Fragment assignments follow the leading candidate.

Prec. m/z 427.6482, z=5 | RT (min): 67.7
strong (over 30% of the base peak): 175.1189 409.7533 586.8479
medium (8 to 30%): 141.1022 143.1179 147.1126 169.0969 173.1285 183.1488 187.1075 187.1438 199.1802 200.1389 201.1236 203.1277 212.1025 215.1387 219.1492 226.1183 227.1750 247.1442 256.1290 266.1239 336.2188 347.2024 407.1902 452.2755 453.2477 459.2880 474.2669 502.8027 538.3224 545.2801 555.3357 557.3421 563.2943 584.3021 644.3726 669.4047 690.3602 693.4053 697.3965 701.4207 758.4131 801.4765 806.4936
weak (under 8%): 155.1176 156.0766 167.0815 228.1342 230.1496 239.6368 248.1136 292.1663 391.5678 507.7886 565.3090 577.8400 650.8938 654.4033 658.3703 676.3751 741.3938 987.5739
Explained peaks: y1 +R = 175.12; y5++ = 336.22; y6++ +F = 409.75; y7++ +V = 459.29; y8++ +S = 502.80; y9++ +A = 538.32; y10++ +P = 586.85; y10+++ = 391.57; y11++ +K = 650.89; y12++ +T = 701.42; b2 +YK = 292.17; b3 +D = 407.19; y4-NH3 = 555.34; y5-NH3 = 654.40; y6-NH3 = 801.48; y8-NH3 = 987.57; y10-H2O++ = 577.84; int(PAS) = 256.13; int(VFVQ) = 474.27
Peptide: YKDVNITKPASVFVQLRR, firm
Mods: none
Calculated mass: 2133.2059 Da
Intensity explained: 42%
Bonds covered: 11 of 17
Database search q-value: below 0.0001
Source protein: Nuclear factor NF-kappa-B p105 subunit (NFKB1, F6TME6)
Location: 317-334
Apparently also in the isolation window: GAHPLSIEPIGVRFSK (4+, m/z 427.74): y1 = 147.11; b3 = 266.12; b6 = 563.29; b7 = 676.38; y6 = 693.41

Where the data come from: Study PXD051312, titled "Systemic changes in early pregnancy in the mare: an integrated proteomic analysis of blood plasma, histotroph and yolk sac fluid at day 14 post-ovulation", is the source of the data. Sample species: Equus caballus. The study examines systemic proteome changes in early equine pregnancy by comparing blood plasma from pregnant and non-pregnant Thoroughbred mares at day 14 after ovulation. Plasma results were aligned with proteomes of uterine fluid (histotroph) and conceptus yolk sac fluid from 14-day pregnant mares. Enzymatic digestion was performed using trypsin. The data were collected using HCD fragmentation.